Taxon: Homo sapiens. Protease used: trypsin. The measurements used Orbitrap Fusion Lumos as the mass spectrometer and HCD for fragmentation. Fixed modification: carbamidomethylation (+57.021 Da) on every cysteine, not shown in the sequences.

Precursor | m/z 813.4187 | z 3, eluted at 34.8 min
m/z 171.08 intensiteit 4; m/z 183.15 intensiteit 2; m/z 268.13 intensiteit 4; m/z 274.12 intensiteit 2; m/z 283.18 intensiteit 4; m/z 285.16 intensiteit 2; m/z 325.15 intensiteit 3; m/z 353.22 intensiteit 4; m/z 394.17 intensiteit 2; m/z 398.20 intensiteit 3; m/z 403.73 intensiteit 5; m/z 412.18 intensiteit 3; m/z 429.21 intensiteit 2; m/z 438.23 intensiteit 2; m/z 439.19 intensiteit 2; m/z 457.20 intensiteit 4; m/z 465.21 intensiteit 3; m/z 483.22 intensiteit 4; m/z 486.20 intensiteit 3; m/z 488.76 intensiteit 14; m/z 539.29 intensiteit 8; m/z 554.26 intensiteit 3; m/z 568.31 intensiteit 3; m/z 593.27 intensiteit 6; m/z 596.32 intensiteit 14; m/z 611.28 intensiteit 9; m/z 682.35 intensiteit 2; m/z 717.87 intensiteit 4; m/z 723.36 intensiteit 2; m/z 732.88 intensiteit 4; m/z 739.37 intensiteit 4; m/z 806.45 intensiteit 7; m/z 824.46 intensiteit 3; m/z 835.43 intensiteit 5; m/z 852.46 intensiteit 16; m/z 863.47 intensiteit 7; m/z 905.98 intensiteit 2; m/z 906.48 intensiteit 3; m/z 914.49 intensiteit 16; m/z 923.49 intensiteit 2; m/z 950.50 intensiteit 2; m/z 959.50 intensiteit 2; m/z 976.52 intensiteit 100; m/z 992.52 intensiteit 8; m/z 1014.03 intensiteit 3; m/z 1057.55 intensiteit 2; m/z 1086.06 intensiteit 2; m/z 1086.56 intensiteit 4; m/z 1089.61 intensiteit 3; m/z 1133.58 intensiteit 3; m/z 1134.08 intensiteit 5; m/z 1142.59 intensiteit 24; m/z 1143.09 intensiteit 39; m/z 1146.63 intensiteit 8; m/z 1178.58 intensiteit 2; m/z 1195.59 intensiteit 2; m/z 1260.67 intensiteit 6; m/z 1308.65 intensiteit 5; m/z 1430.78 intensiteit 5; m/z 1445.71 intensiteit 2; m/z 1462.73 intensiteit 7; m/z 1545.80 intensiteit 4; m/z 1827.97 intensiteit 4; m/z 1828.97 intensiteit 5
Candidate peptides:
1) GPP[Oxidation]GSAGAPGKDGLNGLP[Oxidation]GPIGPP[Oxidation]GPR - tentative, 60%
Precursor neutral mass: 2437.234 Da
Assignments: 976.52 = y10; 1143.09 = y25²⁺ isotope; 1142.59 = y25²⁺; 914.49 = y19²⁺; 596.32 = y6; 488.76 = y10²⁺; 611.28 = b8; 1146.63 = y12; 539.29 = y5; 863.47 = y9; 1462.73 = b17; 806.45 = y8; 593.27 = b8-H2O; 1260.67 = y13; 1828.97 = y19 isotope; 1430.78 = y15; 1134.08 = y25-NH3²⁺; 403.73 = y8²⁺; 268.13 = b3; 483.22 = b6; 171.08 = internal P[Oxidation]G; 283.18 = internal PGK; 1545.80 = y16; 1086.56 = y24²⁺ isotope; 1827.97 = y19; 457.20 = internal P[Oxidation]GSAGA; 568.31 = internal PGKDGL; 412.18 = b5; 325.15 = b4; 1014.03 = y22²⁺; 1089.61 = y11; 906.48 = y19-NH3²⁺ isotope; 398.20 = internal PGKD; 1133.58 = y25-H2O²⁺; 465.21 = b6-H2O; 1057.55 = y23²⁺; 1445.71 = b17-NH3; 1178.58 = b14; 905.98 = y19-NH3²⁺; 1086.06 = y24²⁺; 959.50 = y10-NH3; 394.17 = b5-H2O; 285.16 = internal GLN; 438.23 = internal P[Oxidation]GPIG; 723.36 = b17-NH3²⁺